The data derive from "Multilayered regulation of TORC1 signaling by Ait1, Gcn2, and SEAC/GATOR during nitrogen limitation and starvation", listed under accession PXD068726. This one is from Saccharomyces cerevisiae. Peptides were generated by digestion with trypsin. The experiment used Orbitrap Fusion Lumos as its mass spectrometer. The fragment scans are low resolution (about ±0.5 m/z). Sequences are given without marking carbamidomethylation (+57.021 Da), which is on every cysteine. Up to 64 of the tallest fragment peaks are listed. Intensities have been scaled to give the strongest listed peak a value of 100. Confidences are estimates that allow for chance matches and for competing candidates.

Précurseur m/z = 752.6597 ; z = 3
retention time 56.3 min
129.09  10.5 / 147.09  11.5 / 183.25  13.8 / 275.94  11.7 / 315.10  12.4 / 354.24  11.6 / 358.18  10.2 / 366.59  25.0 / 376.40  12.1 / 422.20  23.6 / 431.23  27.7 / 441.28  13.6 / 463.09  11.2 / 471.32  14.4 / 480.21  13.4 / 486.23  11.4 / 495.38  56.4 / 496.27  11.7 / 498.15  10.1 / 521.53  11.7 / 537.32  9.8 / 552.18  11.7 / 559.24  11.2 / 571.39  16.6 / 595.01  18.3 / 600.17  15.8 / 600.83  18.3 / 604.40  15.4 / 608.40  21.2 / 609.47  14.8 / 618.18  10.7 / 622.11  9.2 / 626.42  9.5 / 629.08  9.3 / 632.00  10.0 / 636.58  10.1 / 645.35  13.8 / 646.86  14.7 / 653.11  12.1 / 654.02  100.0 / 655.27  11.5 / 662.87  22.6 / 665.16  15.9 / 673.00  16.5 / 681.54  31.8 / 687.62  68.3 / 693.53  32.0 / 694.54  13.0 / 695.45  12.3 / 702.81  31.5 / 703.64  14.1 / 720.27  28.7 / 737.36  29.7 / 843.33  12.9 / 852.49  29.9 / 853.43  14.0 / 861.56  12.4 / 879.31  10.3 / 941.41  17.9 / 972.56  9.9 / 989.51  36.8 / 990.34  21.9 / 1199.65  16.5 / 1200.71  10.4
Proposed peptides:
- RNTS[Phospho]HS[Phospho]ITPIHDESTSASR (0.25)
- RNTS[Phospho]HSIT[Phospho]PIHDESTSASR (0.20)
- RNT[Phospho]SHS[Phospho]ITPIHDESTSASR (0.20)
- RNTSHS[Phospho]IT[Phospho]PIHDESTSASR (0.15)
Precursor neutral mass: 2254.957 Da
Peak annotations (top candidate):
129.09 → a_1
354.24 → b_3-H2O
422.20 → b_6++
441.28 → b_4-H3PO4
480.21 → b_8-H3PO4++
495.38 → y_9++
552.18 → y_10++
608.40 → y_6
654.02 → b_11-H3PO4++
702.81 → b_11++
720.27 → parent-H3PO4+++
737.36 → y_7
843.33 → b_6
852.49 → y_8
853.43 → y_8 iso1
989.51 → y_9
990.34 → y_9 iso1
1199.65 → y_11
1200.71 → y_11 iso1